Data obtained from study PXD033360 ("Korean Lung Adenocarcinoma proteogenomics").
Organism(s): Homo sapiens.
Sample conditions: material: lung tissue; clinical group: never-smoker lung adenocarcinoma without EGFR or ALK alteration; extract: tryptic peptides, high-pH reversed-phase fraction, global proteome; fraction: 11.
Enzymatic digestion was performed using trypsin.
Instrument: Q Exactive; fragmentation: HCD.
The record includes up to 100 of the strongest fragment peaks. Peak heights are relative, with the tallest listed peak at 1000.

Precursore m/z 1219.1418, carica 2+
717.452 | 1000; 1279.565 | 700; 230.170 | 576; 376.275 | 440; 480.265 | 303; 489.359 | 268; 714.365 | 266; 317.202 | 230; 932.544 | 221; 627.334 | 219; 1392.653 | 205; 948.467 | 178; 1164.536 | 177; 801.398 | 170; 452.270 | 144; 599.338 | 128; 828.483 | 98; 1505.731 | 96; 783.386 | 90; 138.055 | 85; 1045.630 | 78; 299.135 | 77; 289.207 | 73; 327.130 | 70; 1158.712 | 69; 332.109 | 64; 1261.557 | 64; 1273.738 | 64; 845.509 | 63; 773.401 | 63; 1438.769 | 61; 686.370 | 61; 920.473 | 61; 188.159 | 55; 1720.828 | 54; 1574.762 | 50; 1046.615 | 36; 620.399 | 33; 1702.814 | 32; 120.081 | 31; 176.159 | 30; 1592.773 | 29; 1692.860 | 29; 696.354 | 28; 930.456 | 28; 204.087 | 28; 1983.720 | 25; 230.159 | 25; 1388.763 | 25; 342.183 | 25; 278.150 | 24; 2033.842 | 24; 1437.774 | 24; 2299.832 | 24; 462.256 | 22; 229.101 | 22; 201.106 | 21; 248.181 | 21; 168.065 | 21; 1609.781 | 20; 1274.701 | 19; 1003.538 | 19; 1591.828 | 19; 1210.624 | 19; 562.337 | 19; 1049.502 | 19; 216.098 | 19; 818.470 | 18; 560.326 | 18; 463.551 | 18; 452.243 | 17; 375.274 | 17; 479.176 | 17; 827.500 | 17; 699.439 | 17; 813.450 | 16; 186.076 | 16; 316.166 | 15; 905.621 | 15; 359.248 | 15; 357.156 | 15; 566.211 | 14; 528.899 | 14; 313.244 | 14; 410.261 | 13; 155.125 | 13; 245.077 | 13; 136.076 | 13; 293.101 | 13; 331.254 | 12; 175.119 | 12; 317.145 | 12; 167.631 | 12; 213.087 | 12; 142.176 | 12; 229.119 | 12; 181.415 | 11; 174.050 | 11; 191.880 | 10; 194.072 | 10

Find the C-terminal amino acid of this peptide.
Residue: lysine (K).

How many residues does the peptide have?
17 residues.

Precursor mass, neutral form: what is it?
2436.269 Da = 2 × (m/z − 1.00728).

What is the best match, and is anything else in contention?
[TMT6plex]-SYFSSFTDDIISQPMLK[TMT6plex]
Match probability: 99%
Runners-up: none

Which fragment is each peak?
{"y4": 717.452, "b9": 1279.565, "tag ion": 230.170, "y1": 376.275, "b2": 480.265, "y2": 489.359, "b4": 714.365, "b1": 317.202, "y6": 932.544, "b3": 627.334, "b10": 1392.653, "b6": 948.467, "b8": 1164.536, "b5": 801.398, "a2": 452.270, "a3": 599.338, "y5-NH3": 828.483, "b11": 1505.731, "b5-H2O": 783.386, "y7": 1045.630, "a1": 289.207, "y8": 1158.712, "int TDD": 332.109, "b9-H2O": 1261.557, "y9": 1273.738, "y5": 845.509, "a5": 773.401, "y10-NH3++": 686.370, "a6": 920.473, "b13": 1720.828, "b12-H2O": 1574.762, "y3": 620.399, "b13-H2O": 1702.814, "F immonium": 120.081, "b12": 1592.773, "b4-H2O": 696.354, "b6-H2O": 930.456, "y10": 1388.763, "int PML": 342.183, "b2-H2O": 462.256, "int PM": 229.101, "int PM-CO": 201.106, "parent-NH3++": 1210.624, "int SQ": 216.098, "int FTDD": 479.176, "y4-H2O": 699.439, "y1-NH3": 359.248, "int QPM": 357.156, "Y immonium": 136.076, "int DI": 229.119}

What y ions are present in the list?
y1, y2, y3, y4, y5, y6, y7, y8, y9 and y10.

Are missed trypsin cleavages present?
No, none.

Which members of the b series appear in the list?
b1, b2, b3, b4, b5, b6, b8, b9, b10, b11, b12 and b13.

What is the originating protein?
Mitochondrial import receptor subunit TOM70 (TOMM70, O94826), residues 259 to 275.